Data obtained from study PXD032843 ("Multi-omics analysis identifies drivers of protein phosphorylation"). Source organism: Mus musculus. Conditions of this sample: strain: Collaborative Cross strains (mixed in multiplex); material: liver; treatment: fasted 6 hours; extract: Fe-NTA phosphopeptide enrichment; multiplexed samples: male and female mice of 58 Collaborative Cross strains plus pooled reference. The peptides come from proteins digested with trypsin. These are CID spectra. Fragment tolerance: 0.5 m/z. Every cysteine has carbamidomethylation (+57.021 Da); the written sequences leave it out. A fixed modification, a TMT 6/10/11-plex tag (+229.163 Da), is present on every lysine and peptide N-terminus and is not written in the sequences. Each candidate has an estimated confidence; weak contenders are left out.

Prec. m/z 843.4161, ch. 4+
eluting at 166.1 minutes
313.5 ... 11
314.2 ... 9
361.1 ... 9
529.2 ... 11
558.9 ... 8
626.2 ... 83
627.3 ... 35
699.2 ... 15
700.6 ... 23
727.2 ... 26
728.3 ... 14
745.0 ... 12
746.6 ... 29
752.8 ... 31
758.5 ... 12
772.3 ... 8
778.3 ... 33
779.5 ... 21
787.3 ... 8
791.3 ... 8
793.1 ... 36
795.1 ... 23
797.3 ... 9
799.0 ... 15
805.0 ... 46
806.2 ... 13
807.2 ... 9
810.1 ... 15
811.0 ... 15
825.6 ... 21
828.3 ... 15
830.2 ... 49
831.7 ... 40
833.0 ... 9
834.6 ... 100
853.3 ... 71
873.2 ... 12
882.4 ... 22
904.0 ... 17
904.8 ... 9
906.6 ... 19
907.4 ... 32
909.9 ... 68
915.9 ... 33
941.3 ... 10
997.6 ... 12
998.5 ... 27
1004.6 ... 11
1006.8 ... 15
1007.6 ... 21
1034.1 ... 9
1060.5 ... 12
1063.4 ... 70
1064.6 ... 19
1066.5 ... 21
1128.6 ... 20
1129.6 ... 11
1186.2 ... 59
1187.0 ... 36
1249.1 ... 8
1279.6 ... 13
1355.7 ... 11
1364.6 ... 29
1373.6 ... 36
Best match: ELAGVLPQVHGS(+79.97)WESLNEDWSTPPASVR
Confidence in the match: moderate, 80%
Other contenders: ELAGVLPQVHGSWES(+79.97)LNEDWSTPPASVR (very weak, 10%)
The doubt is over which residue is modified.
Species: Mus musculus
Annotation (top candidate):
313.5 ... 11 <y6++>
314.2 ... 9 <unassigned>
361.1 ... 9 <y3>
529.2 ... 11 <y5>
558.9 ... 8 <unassigned>
626.2 ... 83 <y6>
627.3 ... 35 <y6 isotope>
699.2 ... 15 <b5>
700.6 ... 23 <b12-H3PO4++>
727.2 ... 26 <y7>
728.3 ... 14 <y7 isotope>
745.0 ... 12 <unassigned>
746.6 ... 29 <unassigned>
752.8 ... 31 <unassigned>
758.5 ... 12 <unassigned>
772.3 ... 8 <unassigned>
778.3 ... 33 <unassigned>
779.5 ... 21 <unassigned>
787.3 ... 8 <unassigned>
791.3 ... 8 <unassigned>
793.1 ... 36 <unassigned>
795.1 ... 23 <unassigned>
797.3 ... 9 <y8-NH3>
799.0 ... 15 <unassigned>
805.0 ... 46 <unassigned>
806.2 ... 13 <unassigned>
807.2 ... 9 <unassigned>
810.1 ... 15 <unassigned>
811.0 ... 15 <unassigned>
825.6 ... 21 <unassigned>
828.3 ... 15 <unassigned>
830.2 ... 49 <unassigned>
831.7 ... 40 <unassigned>
833.0 ... 9 <unassigned>
834.6 ... 100 <unassigned>
853.3 ... 71 <unassigned>
873.2 ... 12 <unassigned>
882.4 ... 22 <unassigned>
904.0 ... 17 <unassigned>
904.8 ... 9 <unassigned>
906.6 ... 19 <unassigned>
907.4 ... 32 <b14++>
909.9 ... 68 <unassigned>
915.9 ... 33 <unassigned>
941.3 ... 10 <unassigned>
997.6 ... 12 <unassigned>
998.5 ... 27 <unassigned>
1004.6 ... 11 <unassigned>
1006.8 ... 15 <b16++>
1007.6 ... 21 <unassigned>
1034.1 ... 9 <unassigned>
1060.5 ... 12 <unassigned>
1063.4 ... 70 <unassigned>
1064.6 ... 19 <unassigned>
1066.5 ... 21 <unassigned>
1128.6 ... 20 <b18++>
1129.6 ... 11 <unassigned>
1186.2 ... 59 <b19++>
1187.0 ... 36 <unassigned>
1249.1 ... 8 <unassigned>
1279.6 ... 13 <unassigned>
1355.7 ... 11 <unassigned>
1364.6 ... 29 <unassigned>
1373.6 ... 36 <b22++>